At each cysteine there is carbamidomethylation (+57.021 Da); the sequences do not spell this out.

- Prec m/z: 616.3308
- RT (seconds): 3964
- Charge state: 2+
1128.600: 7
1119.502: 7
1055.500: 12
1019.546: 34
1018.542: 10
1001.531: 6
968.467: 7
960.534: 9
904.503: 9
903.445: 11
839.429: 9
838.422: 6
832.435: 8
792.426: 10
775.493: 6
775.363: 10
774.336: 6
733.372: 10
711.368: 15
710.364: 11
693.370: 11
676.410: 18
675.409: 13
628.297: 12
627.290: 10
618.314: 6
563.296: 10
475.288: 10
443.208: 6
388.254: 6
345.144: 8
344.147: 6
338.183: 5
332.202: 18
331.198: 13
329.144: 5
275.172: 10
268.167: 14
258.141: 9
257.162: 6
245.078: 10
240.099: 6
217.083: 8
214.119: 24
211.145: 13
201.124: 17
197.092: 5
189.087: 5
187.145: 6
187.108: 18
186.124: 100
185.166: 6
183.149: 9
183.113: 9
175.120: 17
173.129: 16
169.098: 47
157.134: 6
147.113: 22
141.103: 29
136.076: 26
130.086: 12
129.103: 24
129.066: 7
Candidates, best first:
  NVDEVSLSLQK | firm
Calculated mass: 1230.6456 Da
Mass error: +1.2 ppm
Cleavages seen: 7 of 10
Source protein: Uncharacterized protein (A0A8R2AM72)
Location: 675-685
Organism: Bombyx mori
Peak labels: 129.103 is y1-18 | 130.086 is y1-17 | 147.113 is y1 | 186.124 is a2 | 197.092 is b2-17 | 214.119 is b2 | 257.162 is y2-18 | 258.141 is y2-17 | 275.172 is y2 | 329.144 is b3 | 344.147 is VDE internal | 388.254 is y3 | 475.288 is y4 | 675.409 is y6 | 1018.542 is y9

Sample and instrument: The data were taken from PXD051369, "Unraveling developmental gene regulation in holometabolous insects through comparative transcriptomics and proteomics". Origin (species): Bombyx mori. Sample conditions: material: whole animal; time: pupa, day 3 post-pupation; stage: pupa. Proteins were proteolysed with trypsin. Acquisition: HCD on Orbitrap Exploris 480.